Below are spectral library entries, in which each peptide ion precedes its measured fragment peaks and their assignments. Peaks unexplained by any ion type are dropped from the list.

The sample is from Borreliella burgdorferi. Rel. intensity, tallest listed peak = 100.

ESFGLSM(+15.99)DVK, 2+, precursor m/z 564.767
	84.081; I=18 [immonium K-NH3]
	86.096; I=37 [immonium L/I]
	102.055; I=25 [a1]
	120.081; I=100 [immonium F]
	129.102; I=52 [y1-H2O]
	130.086; I=16 [y1-NH3]
	147.113; I=32 [y1]
	189.087; I=21 [a2]
	199.071; I=21 [b2-H2O]
	217.082; I=19 [b2]
	246.181; I=21 [y2]
	258.145; I=16 [GLS internal]
	346.140; I=25 [b3-H2O]
	403.162; I=31 [b4-H2O]
	531.279; I=30 [y5-CH4SO]
	595.277; I=81 [y5]
	644.363; I=12 [y6-CH4SO]
	701.384; I=40 [y7-CH4SO]
	708.362; I=25 [y6]
	765.383; I=82 [y7]
	848.454; I=20 [y8-CH4SO]
	912.453; I=28 [y8]
Confidence in the match: high, 99%

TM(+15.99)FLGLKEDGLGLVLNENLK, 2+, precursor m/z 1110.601
	120.081; I=19 [immonium F]
	129.102; I=39 [y1-H2O]
	147.113; I=15 [y1]
	244.093; I=18 [NE internal]
	249.091; I=59 [b2]
	260.197; I=19 [y2]
	332.161; I=23 [b3-CH4SO]
	374.241; I=36 [y3]
	396.160; I=71 [b3]
	471.221; I=15 [LNEN internal]
	503.283; I=28 [y4]
	548.255; I=15 [b5-H2O]
	566.265; I=17 [b5]
	600.301; I=17 [y5-NH3]
	617.327; I=61 [y5]
	713.385; I=31 [y6-NH3]
	730.412; I=79 [y6]
	812.453; I=20 [y7-NH3]
	829.480; I=39 [y7]
	925.539; I=15 [y8-NH3]
	982.560; I=16 [y9-NH3]
	986.563; I=17 [y18²⁺]
	987.524; I=20 [b9-CH4SO]
	999.586; I=46 [y9]
	1051.517; I=21 [b9]
	1078.606; I=100 [prec-CH4SO²⁺]
	1169.692; I=66 [y11]
	1284.718; I=38 [y12]
	1391.727; I=21 [b13]
	1395.752; I=16 [y13-H2O]
	1413.762; I=69 [y13]
	1426.801; I=17 [b14-CH4SO]
	1490.794; I=21 [b14]
	1541.859; I=73 [y14]
	1654.937; I=21 [y15]
	1711.964; I=54 [y16]
Confidence in the match: high, 99%

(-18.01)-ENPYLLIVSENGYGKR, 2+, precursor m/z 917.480
	136.076; I=8 [immonium Y]
	175.119; I=12 [y1]
	233.129; I=19 [PY-CO internal]
	261.124; I=8 [PY internal]
	295.141; I=10 [a3]
	323.135; I=45 [b3]
	374.208; I=8 [PYL internal]
	458.204; I=52 [a4]
	486.199; I=95 [b4]
	487.293; I=6 [PYLL internal]
	571.289; I=7 [a5]
	599.284; I=56 [b5]
	694.364; I=14 [y6]
	712.368; I=18 [b6]
	823.407; I=9 [y7]
	910.440; I=63 [y8]
	992.487; I=8 [y9-NH3]
	1009.508; I=100 [y9]
	1105.569; I=7 [y10-NH3]
	1122.592; I=90 [y10]
	1218.654; I=6 [y11-NH3]
	1235.676; I=69 [y11]
	1348.760; I=20 [y12]
	1511.830; I=6 [y13]
Confidence in the match: high, 99%